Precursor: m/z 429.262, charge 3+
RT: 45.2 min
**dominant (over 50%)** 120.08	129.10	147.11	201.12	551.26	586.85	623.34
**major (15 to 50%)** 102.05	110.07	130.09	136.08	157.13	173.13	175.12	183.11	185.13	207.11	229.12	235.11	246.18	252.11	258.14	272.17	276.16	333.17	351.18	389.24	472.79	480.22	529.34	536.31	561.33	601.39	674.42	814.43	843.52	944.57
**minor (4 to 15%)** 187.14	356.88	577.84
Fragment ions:
147.11 y1
246.18 y2
601.39 y5
843.52 y7
944.57 y8
472.79 y8++
529.34 y9++
586.85 y10++
229.12 b2
814.43 b7
129.10 y1-H2O
130.09 y1-NH3
577.84 y10-H2O++
561.33 b10-H2O++
201.12 a2
102.05 imm. E
Top candidate: LDLTNKELLVK (prob. 0.99)
Mods: none; Formula: C58H104N14O18; Share of listed intensity explained: 45%; Cleavages seen: 8 of 10; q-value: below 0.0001; Precursor neutral mass: 1284.764 Da
Apparently also in the isolation window: HNVEAISFLEK, 3+, precursor 429.56. Ions: b2 252.11, y2 276.16, b3 351.18, y3 389.24, b4 480.22, y4 536.31, b5 551.26, y5 623.34

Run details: Sample source (organism): Maribacter sp. MAR_2009_72. Recorded for this sample: strain: MAR_2009_72 (DSM 29384); material: cells; medium: HaHa_100V with 0.3 g/L casamino acids; treatment: galactose; dose: 2 g/L; time: harvest at OD600 0.25. Proteins were cut into peptides with trypsin. Instrument: Q Exactive HF (fragmentation by HCD).